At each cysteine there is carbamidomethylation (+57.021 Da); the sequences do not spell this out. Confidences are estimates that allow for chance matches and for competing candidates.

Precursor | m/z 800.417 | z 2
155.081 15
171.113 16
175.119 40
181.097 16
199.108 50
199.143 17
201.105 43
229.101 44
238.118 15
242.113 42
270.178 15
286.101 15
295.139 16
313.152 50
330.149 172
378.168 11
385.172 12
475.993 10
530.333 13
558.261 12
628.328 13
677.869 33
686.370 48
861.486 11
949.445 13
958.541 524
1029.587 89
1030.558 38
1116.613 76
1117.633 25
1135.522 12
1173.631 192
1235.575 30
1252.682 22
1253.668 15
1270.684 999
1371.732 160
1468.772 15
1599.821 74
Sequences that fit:
  MPTPGSAPSLMEIIR (very high, 99%)
Formula: C69H118N18O21S2; Monoisotopic mass: 1598.8160 Da; Explained intensity: 91%; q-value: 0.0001; Protein: Protein arginine methyltransferase NDUFAF7 (LOC113500135, A0A7E5W7M2); Position in protein: 38-52; Neutral mass: 1598.819 Da; Stretches of unproven order: S9-M11, E12-I14
Marked peaks: 155.081 [internal-PG] | 171.113 [internal-PT-CO] | 175.119 [y1] | 181.097 [internal-PT-H2O] | 199.108 [internal-PT] | 201.105 [a2] | 229.101 [b2] | 242.113 [internal-PGS] | 313.152 [internal-PGSA] | 330.149 [b3] | 530.333 [y4] | 558.261 [internal-PSLME] | 686.370 [y13(2+)] | 861.486 [y7] | 958.541 [y8] | 1029.587 [y9] | 1116.613 [y10] | 1173.631 [y11] | 1252.682 [y12-H2O] | 1253.668 [y12-NH3] | 1270.684 [y12] | 1371.732 [y13] | 1468.772 [y14] | 1599.821 [precursor]

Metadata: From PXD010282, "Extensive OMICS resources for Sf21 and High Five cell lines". The study covers Spodoptera frugiperda and Trichoplusia ni. The proteins were cleaved with trypsin. Peaks come from MaxQuant's processed lists, in which most multiply charged fragments are given as 1+.